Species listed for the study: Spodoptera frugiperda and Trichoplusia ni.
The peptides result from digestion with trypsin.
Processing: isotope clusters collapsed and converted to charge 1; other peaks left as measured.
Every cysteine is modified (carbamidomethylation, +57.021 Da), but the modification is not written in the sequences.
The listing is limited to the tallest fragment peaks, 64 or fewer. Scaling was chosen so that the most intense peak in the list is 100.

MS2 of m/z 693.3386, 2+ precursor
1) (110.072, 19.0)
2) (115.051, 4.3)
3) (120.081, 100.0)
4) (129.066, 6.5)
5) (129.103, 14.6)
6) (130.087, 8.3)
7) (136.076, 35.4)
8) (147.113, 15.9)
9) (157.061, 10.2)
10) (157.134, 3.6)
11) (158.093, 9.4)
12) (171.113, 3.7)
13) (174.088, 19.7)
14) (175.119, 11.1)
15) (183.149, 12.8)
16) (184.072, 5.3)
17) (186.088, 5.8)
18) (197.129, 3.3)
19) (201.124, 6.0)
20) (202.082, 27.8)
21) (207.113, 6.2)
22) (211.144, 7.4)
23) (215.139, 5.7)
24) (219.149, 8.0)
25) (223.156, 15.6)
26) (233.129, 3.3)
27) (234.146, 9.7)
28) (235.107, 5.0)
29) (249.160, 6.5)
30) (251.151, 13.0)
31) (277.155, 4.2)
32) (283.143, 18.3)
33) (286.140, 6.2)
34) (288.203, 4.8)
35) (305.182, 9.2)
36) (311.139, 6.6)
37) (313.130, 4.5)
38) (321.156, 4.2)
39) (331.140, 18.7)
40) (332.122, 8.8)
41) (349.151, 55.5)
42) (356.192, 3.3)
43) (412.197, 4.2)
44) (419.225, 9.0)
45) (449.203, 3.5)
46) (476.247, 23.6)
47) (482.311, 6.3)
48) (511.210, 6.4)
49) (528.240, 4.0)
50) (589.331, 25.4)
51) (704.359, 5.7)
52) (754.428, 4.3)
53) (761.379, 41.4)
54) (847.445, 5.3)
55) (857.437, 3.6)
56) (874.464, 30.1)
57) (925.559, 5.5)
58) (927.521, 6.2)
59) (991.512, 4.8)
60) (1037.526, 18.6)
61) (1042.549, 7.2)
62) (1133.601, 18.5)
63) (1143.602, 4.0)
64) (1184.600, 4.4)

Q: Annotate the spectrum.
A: y1 at 147.11; y2 at 234.15; y3 at 305.18; y4 at 419.23; y5 at 476.25; y6 at 589.33; y7 at 704.36; y8 at 761.38; y9 at 874.46; y10 at 1037.53; y11 at 1184.60; b2 at 202.08; b3 at 349.15; y1-H2O at 129.10; y1-NH3 at 130.09; y9-NH3 at 857.44; b2-H2O at 184.07; b3-H2O at 331.14; b3-NH3 at 332.12; a2 at 174.09; a3 at 321.16; NA-CO internal at 158.09; LG internal at 171.11; NA internal at 186.09; SF-CO internal at 207.11; SF internal at 235.11; YL-CO internal at 249.16; YL internal at 277.16; FY-CO internal at 283.14; LGD internal at 286.14; FY internal at 311.14; IGNA internal at 356.19; YLGD internal at 449.20; Imm-F at 120.08; Imm-Y at 136.08

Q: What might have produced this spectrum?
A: NSFYLGDIGNASK
Assignment confidence: 0.99

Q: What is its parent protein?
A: Cytokine-like nuclear factor N-PAC (LOC118270927, A0A9R0ELE3, Spodoptera frugiperda), residues 397 to 409; it is shared, with other genes numbering 1.

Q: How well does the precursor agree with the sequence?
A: Theoretical m/z = 693.3384, thus error = +0.3 ppm.

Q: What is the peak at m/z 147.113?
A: m/z 147.113 corresponds to y1, i.e. the last residue (K), charge 1+.